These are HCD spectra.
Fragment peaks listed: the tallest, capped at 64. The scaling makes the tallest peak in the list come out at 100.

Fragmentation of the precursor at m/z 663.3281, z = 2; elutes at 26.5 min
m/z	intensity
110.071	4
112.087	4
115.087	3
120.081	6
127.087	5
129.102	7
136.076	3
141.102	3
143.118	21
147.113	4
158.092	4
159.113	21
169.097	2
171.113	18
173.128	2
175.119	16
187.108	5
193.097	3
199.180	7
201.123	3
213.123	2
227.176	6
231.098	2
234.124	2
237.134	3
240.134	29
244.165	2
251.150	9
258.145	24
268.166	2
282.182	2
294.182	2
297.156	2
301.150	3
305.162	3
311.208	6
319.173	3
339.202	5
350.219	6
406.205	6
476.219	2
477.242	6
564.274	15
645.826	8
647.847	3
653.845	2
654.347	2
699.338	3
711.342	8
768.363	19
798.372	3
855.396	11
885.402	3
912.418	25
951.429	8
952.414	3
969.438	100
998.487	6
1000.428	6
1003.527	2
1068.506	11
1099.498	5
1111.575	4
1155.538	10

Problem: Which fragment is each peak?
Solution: 175.119 y(1) +R; 319.173 y(3) +SG; 406.205 y(4) +S; 477.242 y(5) +A; 564.274 y(6) +S; 711.342 y(7) +F; 768.363 y(8) +G; 855.396 y(9) +S; 912.418 y(10) +G; 969.438 y(11) +G; 1068.506 y(12) +V; 1155.538 y(13) +S; 171.113 b(2) +GL; 258.145 b(3) +S; 158.092 y(1)-NH3; 951.429 y(11)-H2O; 952.414 y(11)-NH3; 476.219 y(11)-H2O²⁺; 240.134 b(3)-H2O; 339.202 b(4)-H2O; 143.118 a(2); 159.113 int(SV-CO); 169.097 int(SV-H2O); 173.128 int(LS-CO); 187.108 int(SV); 201.123 int(LS); 301.150 int(SVGG); 112.087 immonium R-NH3; 120.081 immonium F

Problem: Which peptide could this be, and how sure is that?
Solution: GLSVGGSGFSASSGR [high, 99%]

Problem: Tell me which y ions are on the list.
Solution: y1, y3, y4, y5, y6, y7, y8, y9, y10, y11, y12 and y13.

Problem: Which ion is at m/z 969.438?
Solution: You are looking at y(11) at m/z 969.438, which corresponds to the last 11 residues (GGSGFSASSGR), charge 1+.

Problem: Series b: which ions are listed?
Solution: b2 and b3.

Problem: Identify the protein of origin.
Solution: Keratin, type II cytoskeletal 5 (KRT5, P13647), residues 545 to 559.